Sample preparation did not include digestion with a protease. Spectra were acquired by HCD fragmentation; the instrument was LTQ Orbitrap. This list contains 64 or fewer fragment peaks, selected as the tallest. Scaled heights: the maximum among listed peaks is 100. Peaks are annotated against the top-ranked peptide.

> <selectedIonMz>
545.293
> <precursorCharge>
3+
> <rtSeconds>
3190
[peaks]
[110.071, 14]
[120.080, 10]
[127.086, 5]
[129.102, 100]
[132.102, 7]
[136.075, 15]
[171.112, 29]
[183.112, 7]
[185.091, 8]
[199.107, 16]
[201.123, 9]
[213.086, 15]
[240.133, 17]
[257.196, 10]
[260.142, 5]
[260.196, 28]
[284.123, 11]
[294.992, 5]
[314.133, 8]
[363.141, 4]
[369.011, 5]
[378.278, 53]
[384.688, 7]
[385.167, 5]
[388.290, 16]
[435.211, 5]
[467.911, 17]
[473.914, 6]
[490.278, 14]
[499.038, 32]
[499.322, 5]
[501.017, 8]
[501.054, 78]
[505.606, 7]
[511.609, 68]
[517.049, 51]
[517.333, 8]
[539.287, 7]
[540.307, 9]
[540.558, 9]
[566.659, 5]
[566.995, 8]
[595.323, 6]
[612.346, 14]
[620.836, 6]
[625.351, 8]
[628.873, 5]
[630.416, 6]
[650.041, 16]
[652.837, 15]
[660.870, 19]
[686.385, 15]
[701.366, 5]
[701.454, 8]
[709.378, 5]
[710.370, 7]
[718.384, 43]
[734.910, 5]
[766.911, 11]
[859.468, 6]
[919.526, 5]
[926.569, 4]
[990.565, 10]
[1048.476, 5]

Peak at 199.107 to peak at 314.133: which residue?
Taking the difference yields 115.026, in agreement with aspartate (D), residue mass 115.027.

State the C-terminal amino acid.
L/I = leucine or isoleucine.

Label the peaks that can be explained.
132.102,y1
171.112,a2
199.107,b2
260.196,y2
284.123,internal PDA
314.133,b3
384.688,b8-H2O++
385.167,b4
388.290,y3
499.322,y4-H2O
511.609,y14+++
517.333,y4
539.287,precursor-H2O+++
625.351,y11++
628.873,y12-CH4SO++
630.416,y5
660.870,y12++
686.385,y13-CH4SO++
701.454,y6
709.378,y13-H2O++
718.384,y13++
734.910,y14-CH4SO++
766.911,y14++
919.526,y8
926.569,y9-CH4SO
990.565,y9

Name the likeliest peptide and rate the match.
1) TPDAMKAAM(ox)ALEKKL | 99%